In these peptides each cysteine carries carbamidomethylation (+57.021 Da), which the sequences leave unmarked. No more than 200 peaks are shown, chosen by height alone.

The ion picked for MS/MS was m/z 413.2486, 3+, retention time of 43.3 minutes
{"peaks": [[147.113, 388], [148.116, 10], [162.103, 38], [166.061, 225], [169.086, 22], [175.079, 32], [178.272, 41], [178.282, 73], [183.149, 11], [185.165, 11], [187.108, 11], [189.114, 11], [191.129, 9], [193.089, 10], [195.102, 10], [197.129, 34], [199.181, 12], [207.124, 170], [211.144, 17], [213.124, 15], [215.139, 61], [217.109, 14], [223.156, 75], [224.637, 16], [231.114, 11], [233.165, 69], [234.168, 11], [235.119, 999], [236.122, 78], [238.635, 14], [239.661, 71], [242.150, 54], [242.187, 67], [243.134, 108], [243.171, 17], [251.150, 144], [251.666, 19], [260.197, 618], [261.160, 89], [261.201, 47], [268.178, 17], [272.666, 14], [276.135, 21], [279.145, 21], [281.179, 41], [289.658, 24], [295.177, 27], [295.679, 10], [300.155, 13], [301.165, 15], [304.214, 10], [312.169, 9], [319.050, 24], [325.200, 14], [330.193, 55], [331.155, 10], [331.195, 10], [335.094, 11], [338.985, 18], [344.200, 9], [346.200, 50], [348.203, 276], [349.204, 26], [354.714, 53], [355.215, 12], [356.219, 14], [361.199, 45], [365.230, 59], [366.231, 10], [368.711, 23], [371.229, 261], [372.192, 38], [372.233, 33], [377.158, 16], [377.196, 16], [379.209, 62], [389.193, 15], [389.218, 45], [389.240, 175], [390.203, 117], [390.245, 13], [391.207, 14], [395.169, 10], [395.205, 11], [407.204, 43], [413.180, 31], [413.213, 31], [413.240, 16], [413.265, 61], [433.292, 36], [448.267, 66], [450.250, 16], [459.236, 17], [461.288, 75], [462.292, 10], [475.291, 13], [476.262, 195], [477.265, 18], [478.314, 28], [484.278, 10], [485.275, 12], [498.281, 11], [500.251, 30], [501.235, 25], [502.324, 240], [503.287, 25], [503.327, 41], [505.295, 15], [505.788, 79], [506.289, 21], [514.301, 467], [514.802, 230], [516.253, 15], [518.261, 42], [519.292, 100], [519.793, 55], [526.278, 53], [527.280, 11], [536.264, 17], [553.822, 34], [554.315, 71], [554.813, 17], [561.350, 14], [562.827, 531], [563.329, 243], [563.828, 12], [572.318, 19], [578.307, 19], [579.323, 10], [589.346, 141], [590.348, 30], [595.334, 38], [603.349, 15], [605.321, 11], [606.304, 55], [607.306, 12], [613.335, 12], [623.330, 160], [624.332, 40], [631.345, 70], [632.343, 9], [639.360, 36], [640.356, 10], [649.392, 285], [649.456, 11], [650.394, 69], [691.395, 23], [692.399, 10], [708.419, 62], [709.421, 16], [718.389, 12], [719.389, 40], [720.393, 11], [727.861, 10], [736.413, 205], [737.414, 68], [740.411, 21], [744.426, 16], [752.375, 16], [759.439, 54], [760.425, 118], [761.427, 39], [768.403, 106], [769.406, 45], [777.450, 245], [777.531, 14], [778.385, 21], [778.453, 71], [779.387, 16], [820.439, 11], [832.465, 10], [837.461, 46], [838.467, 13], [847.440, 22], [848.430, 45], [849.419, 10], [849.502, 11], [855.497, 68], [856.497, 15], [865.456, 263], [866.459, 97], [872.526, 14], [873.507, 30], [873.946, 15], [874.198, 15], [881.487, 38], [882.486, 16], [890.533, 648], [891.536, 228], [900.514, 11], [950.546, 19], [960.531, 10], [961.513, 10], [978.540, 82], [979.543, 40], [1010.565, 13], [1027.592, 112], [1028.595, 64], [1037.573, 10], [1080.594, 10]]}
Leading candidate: LPHLQFLELK
Confidence in the match: secure
Lower-ranked matches: none found
Mods: none
Bonds covered: 9 of 9
Residues the ladder does not order: none
Labelled peaks:
147.113 y(1)
260.197 y(2)
389.240 y(3)
502.324 y(4)
251.666 y(4) 2+
649.392 y(5)
325.200 y(5) 2+
777.450 y(6)
890.533 y(7)
1027.592 y(8)
514.301 y(8) 2+
562.827 y(9) 2+
211.144 b(2)
348.203 b(3)
461.288 b(4)
589.346 b(5)
295.177 b(5) 2+
736.413 b(6)
368.711 b(6) 2+
849.502 b(7)
978.540 b(8)
242.187 y(2)-H2O
243.171 y(2)-NH3
371.229 y(3)-H2O
759.439 y(6)-H2O
760.425 y(6)-NH3
872.526 y(7)-H2O
873.507 y(7)-NH3
1010.565 y(8)-NH3
505.295 y(8)-H2O 2+
505.788 y(8)-NH3 2+
553.822 y(9)-H2O 2+
554.315 y(9)-NH3 2+
330.193 b(3)-H2O
572.318 b(5)-NH3
719.389 b(6)-NH3
832.465 b(7)-NH3
960.531 b(8)-H2O
961.513 b(8)-NH3
183.149 a(2)
433.292 a(4)
561.350 a(5)
708.419 a(6)
950.546 a(8)
207.124 internal PH-CO
215.139 internal LE-CO
223.156 internal HL-CO
233.165 internal FL-CO
235.119 internal PH
242.150 internal LQ
243.134 internal LE
251.150 internal HL
261.160 internal FL
276.135 internal QF
356.219 internal LEL
372.192 internal FLE-H2O
379.209 internal HLQ
389.218 internal LQF
390.203 internal FLE
476.262 internal PHLQ
503.287 internal FLEL
518.261 internal QFLE
526.278 internal HLQF
623.330 internal PHLQF
148.116 y(1) isotope
234.168 internal FL-CO isotope
236.122 internal PH isotope
261.201 y(2) isotope
295.679 b(5) 2+ isotope
331.195 b(3)-H2O isotope
349.204 b(3) isotope
372.233 y(3)-H2O isotope
390.245 y(3) isotope
391.207 internal FLE isotope
462.292 b(4) isotope
477.265 internal PHLQ isotope
503.327 y(4) isotope
506.289 y(8)-NH3 2+ isotope
514.802 y(8) 2+ isotope
527.280 internal HLQF isotope
554.813 y(9)-NH3 2+ isotope
563.329 y(9) 2+ isotope
563.828 y(9) 2+ 2nd isotope
590.348 b(5) isotope
624.332 internal PHLQF isotope
650.394 y(5) isotope
709.421 a(6) isotope
720.393 b(6)-NH3 isotope
737.414 b(6) isotope
761.427 y(6)-NH3 isotope
778.453 y(6) isotope
891.536 y(7) isotope
979.543 b(8) isotope
1028.595 y(8) isotope

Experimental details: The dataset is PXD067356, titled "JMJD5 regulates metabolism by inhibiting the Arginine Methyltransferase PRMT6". Species listed for the study: Homo sapiens and Mus musculus. Sample details: genotype: JMJD5 wild type. Enzyme used for proteolysis: trypsin. The instrument in this experiment was Orbitrap Fusion Lumos; ions were fragmented by HCD.